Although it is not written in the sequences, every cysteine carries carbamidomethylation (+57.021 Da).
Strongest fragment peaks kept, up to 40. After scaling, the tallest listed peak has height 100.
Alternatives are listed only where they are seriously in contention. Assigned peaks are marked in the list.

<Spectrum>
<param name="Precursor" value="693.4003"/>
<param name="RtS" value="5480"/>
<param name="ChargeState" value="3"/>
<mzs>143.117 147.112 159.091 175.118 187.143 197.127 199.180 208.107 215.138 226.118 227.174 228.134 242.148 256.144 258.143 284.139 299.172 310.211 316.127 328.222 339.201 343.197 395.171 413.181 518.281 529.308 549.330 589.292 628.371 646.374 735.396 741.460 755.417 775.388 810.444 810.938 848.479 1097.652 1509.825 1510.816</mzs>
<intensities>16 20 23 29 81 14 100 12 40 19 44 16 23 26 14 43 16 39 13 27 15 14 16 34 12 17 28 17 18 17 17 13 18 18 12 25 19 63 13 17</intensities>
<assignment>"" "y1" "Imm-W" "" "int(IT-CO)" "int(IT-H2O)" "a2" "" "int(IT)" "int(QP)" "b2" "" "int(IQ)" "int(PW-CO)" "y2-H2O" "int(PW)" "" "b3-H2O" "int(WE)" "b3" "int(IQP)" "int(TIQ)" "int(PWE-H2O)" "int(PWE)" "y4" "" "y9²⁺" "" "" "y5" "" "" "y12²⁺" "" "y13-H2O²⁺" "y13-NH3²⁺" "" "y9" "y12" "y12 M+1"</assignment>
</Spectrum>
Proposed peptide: LITIQPWEPQLIKEIEK
How sure: high
Calculated mass: 2077.1823 Da
Intensity explained: 80%
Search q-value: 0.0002
Organism: Nitrospira moscoviensis
Observed mass: 2077.179 Da

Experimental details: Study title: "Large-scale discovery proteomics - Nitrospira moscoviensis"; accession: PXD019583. The sample derives from Nitrospira moscoviensis. Conditions of this sample: run type: fraction series; strain: M-1; genome: NZ_CP011801.1; material: cells; medium: NOB mineral salts medium with nitrite; setting: membrane bioreactor, steady state; extract: soluble protein fraction, high pH reversed-phase fractionated; fraction: high pH fraction 7. Digestion protease: trypsin. The mass spectrometer was Q Exactive.